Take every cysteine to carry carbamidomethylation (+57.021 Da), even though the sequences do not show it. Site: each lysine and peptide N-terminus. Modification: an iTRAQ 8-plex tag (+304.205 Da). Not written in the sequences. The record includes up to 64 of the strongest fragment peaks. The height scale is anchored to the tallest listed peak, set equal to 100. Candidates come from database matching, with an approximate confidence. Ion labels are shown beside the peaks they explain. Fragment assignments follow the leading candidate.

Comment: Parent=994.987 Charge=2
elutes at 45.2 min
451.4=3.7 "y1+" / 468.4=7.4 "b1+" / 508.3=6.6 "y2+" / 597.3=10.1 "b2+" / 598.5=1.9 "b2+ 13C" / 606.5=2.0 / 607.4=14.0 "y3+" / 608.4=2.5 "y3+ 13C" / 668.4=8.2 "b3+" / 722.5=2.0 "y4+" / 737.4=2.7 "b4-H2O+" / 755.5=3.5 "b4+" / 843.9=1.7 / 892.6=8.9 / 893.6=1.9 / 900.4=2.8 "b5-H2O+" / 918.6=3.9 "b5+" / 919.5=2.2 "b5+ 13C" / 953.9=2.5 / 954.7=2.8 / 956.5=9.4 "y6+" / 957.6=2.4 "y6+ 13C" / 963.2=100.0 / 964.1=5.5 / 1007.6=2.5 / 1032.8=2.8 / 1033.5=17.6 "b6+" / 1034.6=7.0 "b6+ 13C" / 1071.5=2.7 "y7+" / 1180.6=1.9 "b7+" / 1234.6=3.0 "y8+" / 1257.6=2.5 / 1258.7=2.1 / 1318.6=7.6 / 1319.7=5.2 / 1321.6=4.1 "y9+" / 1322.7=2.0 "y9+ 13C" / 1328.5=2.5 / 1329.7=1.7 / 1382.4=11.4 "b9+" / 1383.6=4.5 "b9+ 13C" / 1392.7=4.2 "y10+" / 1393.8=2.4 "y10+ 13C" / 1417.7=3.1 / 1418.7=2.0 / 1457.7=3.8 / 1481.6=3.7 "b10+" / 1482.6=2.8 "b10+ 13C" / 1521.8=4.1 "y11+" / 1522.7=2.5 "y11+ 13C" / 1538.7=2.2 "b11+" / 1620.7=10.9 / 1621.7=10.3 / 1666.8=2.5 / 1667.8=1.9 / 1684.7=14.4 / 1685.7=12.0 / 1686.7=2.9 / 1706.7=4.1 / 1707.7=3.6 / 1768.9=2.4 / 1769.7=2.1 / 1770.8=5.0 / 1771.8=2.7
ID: YEASYDM[Oxidation]SDVGK (firm)
Molecular formula: C72[13C]14H133N19[15N]2O30S
Calculated monoisotopic mass: 1987.9658 Da
Explained intensity: 40%
Backbone bonds with an ion: 11 of 11
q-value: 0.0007
Protein: ATP-dependent 6-phosphofructokinase, platelet type (Pfkp, P47860)
Order not fixed by the main ion series: none

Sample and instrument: The sample was obtained from Rattus rattus. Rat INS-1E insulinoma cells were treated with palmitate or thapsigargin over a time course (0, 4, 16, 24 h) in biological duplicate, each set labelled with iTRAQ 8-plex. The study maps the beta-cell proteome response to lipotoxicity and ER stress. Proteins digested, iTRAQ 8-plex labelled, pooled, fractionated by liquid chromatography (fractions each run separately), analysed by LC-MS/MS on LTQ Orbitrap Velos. Conditions of this sample: material: INS-1E insulinoma cells; strain: INS-1E. Digestion was done with trypsin. The instrument in this experiment was LTQ Orbitrap Velos; ions were fragmented by CID. Fragments were measured at unit resolution, so match them within 0.5 m/z.